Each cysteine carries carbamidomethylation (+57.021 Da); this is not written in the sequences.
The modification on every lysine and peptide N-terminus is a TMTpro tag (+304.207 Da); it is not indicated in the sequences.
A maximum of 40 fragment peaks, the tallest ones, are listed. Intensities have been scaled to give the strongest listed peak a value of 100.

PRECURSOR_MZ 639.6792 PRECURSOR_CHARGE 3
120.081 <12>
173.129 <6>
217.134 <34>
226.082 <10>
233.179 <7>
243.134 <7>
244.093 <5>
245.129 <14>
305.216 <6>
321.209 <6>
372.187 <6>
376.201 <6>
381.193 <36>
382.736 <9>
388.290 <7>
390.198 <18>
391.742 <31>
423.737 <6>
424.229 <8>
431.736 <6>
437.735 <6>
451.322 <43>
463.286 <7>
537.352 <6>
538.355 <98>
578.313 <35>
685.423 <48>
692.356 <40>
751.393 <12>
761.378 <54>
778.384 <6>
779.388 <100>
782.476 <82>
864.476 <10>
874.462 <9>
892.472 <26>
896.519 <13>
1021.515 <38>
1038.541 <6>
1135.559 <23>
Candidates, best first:
1. SADNSLENPFSK: 0.99
Mods: only the fixed ones
Calculated monoisotopic mass: 1916.0137 Da
Matched intensity: 85%
Bond coverage: 10 of 11
Protein match: Disabled homolog 2 (Dab2, P98078)
Position in protein: 727-738
Organism: Mus musculus
Measured neutral mass: 1916.016 Da
Order not fixed by the main ion series: S1-A2
Assigned peaks: y1 (451.322); y2 (538.355); y3 (685.423); y4 (782.476); y4++ (391.742); y5 (896.519); b2 (463.286); b3 (578.313); b4 (692.356); b5 (779.388); b6 (892.472); b7 (1021.515); b8 (1135.559); y4-H2O++ (382.736); b5-H2O (761.378); b6-H2O (874.462); a5 (751.393); a6 (864.476); PF-CO internal (217.134); EN-H2O internal (226.082); LE internal (243.134); EN internal (244.093); PF internal (245.129); immonium F (120.081); whole tag (305.216)

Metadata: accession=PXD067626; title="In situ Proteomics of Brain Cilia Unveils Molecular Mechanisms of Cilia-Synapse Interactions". The sample was prepared from Mus musculus. Conditions of this sample: extract: streptavidin-enriched biotinylated proteins; fraction: fraction 5. Digestion of the proteins employed trypsin. How were the ions fragmented? By HCD.